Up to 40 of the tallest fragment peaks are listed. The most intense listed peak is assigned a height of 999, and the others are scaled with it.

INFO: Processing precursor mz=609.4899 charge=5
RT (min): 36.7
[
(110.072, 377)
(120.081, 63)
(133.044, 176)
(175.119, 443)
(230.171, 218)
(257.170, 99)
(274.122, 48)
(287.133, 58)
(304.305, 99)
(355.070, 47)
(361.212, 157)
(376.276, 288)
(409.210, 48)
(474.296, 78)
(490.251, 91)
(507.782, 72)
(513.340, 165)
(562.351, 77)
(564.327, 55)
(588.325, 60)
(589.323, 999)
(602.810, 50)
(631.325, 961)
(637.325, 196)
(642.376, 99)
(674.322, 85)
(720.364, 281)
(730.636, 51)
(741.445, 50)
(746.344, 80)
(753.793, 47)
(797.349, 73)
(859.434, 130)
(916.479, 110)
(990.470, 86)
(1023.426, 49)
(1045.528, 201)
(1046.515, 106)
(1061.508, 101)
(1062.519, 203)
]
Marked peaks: imm. H (110.072) | imm. F (120.081) | imm. C(cam) (133.044) | intact tag (230.171) | y2^2+ (257.170) | y1 (376.276) | b2 (490.251) | y6^2+ (507.782) | y2 (513.340) | y7^2+ (564.327) | b3 (637.325) | y3 (642.376) | y14^3+ (674.322) | b15^3+ (730.636) | y4 (741.445) | b10^2+ (753.793) | b4 (797.349)
Shortlist:
1. [+229.1629]-EMFC[+57.0215]PEHGEC[+57.0215]IC[+57.0215]HIC[+57.0215]LVEHK[+229.1629] (very high, 99%)
Modified residues: a TMT 6/10/11-plex tag on the N-terminus, carbamidomethylation on C4, carbamidomethylation on C10, carbamidomethylation on C12, carbamidomethylation on C15 and a TMT 6/10/11-plex tag on K20 | Protein: E3 ubiquitin/ISG15 ligase TRIM25 (Trim25, Q6P7B3) | Species: Rattus norvegicus | Residues the ladder does not order: E1-M2, P5-E6, H7-C10, I11-H13

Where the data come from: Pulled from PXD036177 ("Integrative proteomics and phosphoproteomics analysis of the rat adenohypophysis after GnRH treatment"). Material from Rattus norvegicus was analysed. Enzyme: trypsin. MS2 spectra: HCD, acquired on Q Exactive HF.